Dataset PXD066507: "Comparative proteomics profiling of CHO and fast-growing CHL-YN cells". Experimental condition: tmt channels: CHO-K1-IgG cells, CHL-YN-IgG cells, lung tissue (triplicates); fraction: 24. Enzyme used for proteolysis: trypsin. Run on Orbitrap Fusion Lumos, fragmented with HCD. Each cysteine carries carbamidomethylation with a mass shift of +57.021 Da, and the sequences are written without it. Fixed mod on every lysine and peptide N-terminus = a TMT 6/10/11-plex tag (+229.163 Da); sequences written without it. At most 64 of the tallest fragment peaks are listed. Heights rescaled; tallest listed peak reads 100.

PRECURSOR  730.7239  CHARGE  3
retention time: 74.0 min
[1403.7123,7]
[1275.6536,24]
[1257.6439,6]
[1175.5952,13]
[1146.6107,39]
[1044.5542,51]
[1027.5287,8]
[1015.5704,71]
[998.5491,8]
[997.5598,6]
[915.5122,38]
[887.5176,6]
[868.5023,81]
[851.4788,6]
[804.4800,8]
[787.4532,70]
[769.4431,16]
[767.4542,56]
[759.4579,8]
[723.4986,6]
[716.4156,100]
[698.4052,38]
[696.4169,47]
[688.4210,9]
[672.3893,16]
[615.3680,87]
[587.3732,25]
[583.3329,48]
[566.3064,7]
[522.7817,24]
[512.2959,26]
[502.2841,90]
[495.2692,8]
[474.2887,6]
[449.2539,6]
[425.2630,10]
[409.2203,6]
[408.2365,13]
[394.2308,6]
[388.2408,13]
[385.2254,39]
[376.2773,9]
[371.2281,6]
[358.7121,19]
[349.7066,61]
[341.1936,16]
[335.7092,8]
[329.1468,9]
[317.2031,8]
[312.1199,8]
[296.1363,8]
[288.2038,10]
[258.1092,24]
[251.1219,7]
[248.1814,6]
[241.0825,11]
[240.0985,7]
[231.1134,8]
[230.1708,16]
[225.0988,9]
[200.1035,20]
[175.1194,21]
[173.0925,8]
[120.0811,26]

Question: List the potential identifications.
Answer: SANLTAQEMFTALASHIR
Match probability: 0.99

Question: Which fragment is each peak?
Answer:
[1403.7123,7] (y12)
[1275.6536,24] (y11)
[1257.6439,6] (y11-H2O)
[1175.5952,13] (b9)
[1146.6107,39] (y10)
[1044.5542,51] (b8)
[1027.5287,8] (b8-NH3)
[1015.5704,71] (y9)
[998.5491,8] (y9-NH3)
[997.5598,6] (y9-H2O)
[915.5122,38] (b7)
[887.5176,6] (a7)
[868.5023,81] (y8)
[851.4788,6] (y8-NH3)
[804.4800,8] (?)
[787.4532,70] (b6)
[769.4431,16] (b6-H2O)
[767.4542,56] (y7)
[759.4579,8] (a6)
[723.4986,6] (?)
[716.4156,100] (b5)
[698.4052,38] (b5-H2O)
[696.4169,47] (y6)
[688.4210,9] (a5)
[672.3893,16] (?)
[615.3680,87] (b4)
[587.3732,25] (a4)
[583.3329,48] (y5)
[566.3064,7] (y5-NH3)
[522.7817,24] (?)
[512.2959,26] (y4)
[502.2841,90] (b3)
[495.2692,8] (y4-NH3)
[474.2887,6] (a3)
[449.2539,6] (?)
[425.2630,10] (y3)
[409.2203,6] (LASH internal)
[408.2365,13] (y3-NH3)
[394.2308,6] (?)
[388.2408,13] (b2)
[385.2254,39] (?)
[376.2773,9] (?)
[371.2281,6] (?)
[358.7121,19] (?)
[349.7066,61] (?)
[341.1936,16] (?)
[335.7092,8] (?)
[329.1468,9] (AQE internal)
[317.2031,8] (b1)
[312.1199,8] (?)
[296.1363,8] (ASH internal)
[288.2038,10] (y2)
[258.1092,24] (QE internal)
[251.1219,7] (?)
[248.1814,6] (?)
[241.0825,11] (?)
[240.0985,7] (QE-H2O internal)
[231.1134,8] (?)
[230.1708,16] (intact tag)
[225.0988,9] (SH internal)
[200.1035,20] (AQ internal)
[175.1194,21] (y1)
[173.0925,8] (TA internal)
[120.0811,26] (imm(F))

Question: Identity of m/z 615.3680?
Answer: The peak at m/z 615.3680 is b4: the first 4 residues (SANL), charge 1+.

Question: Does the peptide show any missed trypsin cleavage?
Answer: Count: 0.